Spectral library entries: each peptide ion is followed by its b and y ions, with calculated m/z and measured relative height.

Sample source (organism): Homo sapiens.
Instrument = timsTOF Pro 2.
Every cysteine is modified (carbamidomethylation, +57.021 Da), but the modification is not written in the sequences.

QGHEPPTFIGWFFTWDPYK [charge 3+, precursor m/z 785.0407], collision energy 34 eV
407.229 36 y3
447.709 92 b8 2+
452.189 79 b4
478.729 60 y7 2+
504.251 60 b9 2+
522.256 59 y4
532.762 49 b10 2+
549.242 41 b5
625.801 60 b11 2+
645.303 76 y9 2+
646.294 64 b6
699.336 75 b12 2+
708.335 85 y5
730.356 53 y11 2+
747.342 32 b7
772.870 53 b13 2+
803.890 38 y12 2+
809.383 83 y6
823.394 43 b14 2+
894.410 68 b8
956.451 100 y7
1007.495 62 b9
1064.516 41 b10
1103.520 37 y8
1289.599 35 y9
1346.620 52 y10

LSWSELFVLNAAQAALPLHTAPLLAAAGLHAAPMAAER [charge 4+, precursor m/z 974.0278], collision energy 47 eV
375.199 30 y3
446.236 31 y4
474.235 28 b4
477.235 44 y9 2+
562.287 25 y11 2+
577.276 33 y5
597.806 46 y12 2+
603.277 48 b5
668.843 29 y14 2+
674.329 26 y6
716.361 49 b6
745.366 24 y7
816.403 19 y8
830.454 25 y17 2+
863.430 31 b7
865.972 25 y18 2+
916.496 27 y19 2+
953.462 35 y9
962.498 21 b8
1041.568 32 y21 2+
1066.546 25 y10
1075.582 31 b9
1082.083 45 b20 2+
1090.094 100 y22 2+
1117.602 17 b21 2+
1123.568 29 y11
1146.636 22 y23 2+
1182.154 39 y24 2+
1194.605 20 y12
1217.673 31 y25 2+
1222.670 32 b23 2+
1260.662 27 b11
1281.702 19 y26 2+
1317.221 26 y27 2+
1336.679 4 y14
1352.739 35 y28 2+
1409.761 37 y29 2+
1466.303 22 y30 2+
1659.900 8 y17

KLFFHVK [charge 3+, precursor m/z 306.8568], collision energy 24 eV
339.192 65 y5 2+
383.240 69 y3
530.309 66 y4
536.323 56 b4
677.377 100 y5

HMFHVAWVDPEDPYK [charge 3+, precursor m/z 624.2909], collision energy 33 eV
277.121 56 b4 2+
310.176 21 y2
326.655 50 b5 2+
362.173 31 b6 2+
374.679 62 y6 2+
407.229 38 y3
416.175 62 b3
455.213 41 b7 2+
504.747 53 b8 2+
522.256 30 y4
553.234 66 b4
562.261 52 b9 2+
574.767 4 y9 2+
651.298 23 y5
652.302 44 b5
675.308 53 b11 2+
723.340 42 b6
748.351 100 y6
781.348 61 b13 2+
863.378 87 y7
867.403 42 y14 2+
909.419 43 b7
962.447 70 y8
1008.487 10 b8
1123.514 27 b9
1148.526 30 y9
1219.563 14 y10
1220.567 27 b10
1349.609 4 b11

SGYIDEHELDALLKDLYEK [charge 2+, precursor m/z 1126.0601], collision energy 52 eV
276.155 49 y2
308.124 56 b3
421.208 69 b4
439.219 54 y3
536.235 81 b5
552.303 77 y4
667.330 7 y5
795.425 100 y6
802.337 43 b7
908.509 21 y7
931.379 64 b8
1021.593 63 y8
1044.463 70 b9
1092.630 32 y9
1159.490 27 b10
1207.657 50 y10
1230.527 37 b11
1320.741 7 y11
1343.611 42 b12
1449.784 27 y12
1456.695 42 b13

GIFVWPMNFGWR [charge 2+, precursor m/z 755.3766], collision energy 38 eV
318.181 33 b3
361.198 11 y2
417.250 35 b4
418.220 12 y3
565.288 11 y4
603.329 28 b5
679.331 11 y5
700.382 5 b6
810.372 15 y6
907.424 100 y7
1093.504 30 y8
1149.555 5 b10
1192.572 10 y9
1339.641 5 y10

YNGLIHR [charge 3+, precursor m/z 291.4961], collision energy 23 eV
269.677 5 y4 2+
278.114 32 b2
312.178 100 y2
425.262 53 y3
538.346 23 y4
595.367 49 y5
698.362 5 b6

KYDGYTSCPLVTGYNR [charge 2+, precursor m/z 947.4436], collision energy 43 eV
407.193 77 b3
464.214 62 b4
509.247 78 y4
610.294 70 y5
627.277 72 b5
709.363 100 y6
728.325 64 b6
815.357 45 b7
822.447 85 y7
919.500 91 y8
1072.440 11 b9
1079.530 77 y9
1166.562 86 y10
1267.610 46 y11
1284.593 48 b11

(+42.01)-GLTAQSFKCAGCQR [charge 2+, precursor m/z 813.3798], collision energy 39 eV
513.267 66 b5
520.230 67 y4
591.267 65 y5
600.299 65 b6
1026.461 51 y8
1106.530 31 b10
1113.493 100 y9
1163.551 42 b11

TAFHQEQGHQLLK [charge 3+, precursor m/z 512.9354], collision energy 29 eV
260.197 51 y2
373.281 38 y3
412.243 63 y7 2+
457.219 57 b4
476.764 87 y8 2+
501.340 55 y4
518.733 97 b9 2+
540.793 58 y9 2+
582.763 52 b10 2+
585.278 42 b5
609.323 54 y10 2+
639.305 19 b11 2+
682.857 92 y11 2+
695.420 100 y6
695.847 5 b12 2+
714.321 15 b6
718.376 52 y12 2+
823.478 55 y7
899.401 20 b8
952.521 32 y8
1036.459 18 b9
1080.580 69 y9
1217.639 32 y10

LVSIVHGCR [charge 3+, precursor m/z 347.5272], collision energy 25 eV
265.119 100 y4 2+
325.205 7 b6 2+
392.171 73 y3
414.711 71 y7 2+
529.230 78 y4
628.298 90 y5
741.382 45 y6
828.414 57 y7

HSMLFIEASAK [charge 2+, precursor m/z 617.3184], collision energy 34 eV
225.098 78 b2
305.182 50 y3
356.139 65 b3
376.219 82 y4
469.223 57 b4
505.262 45 y5
616.291 49 b5
618.346 51 y6
729.375 100 b6
765.414 42 y7
858.418 22 b7
878.498 63 y8
929.455 56 b8
1009.539 93 y9
1016.487 80 b9
1087.524 30 b10
1096.571 71 y10

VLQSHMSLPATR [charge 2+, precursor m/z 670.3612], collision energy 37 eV
644.373 100 y6
896.466 88 b8
993.519 76 b9
999.504 59 y9
1127.563 68 y10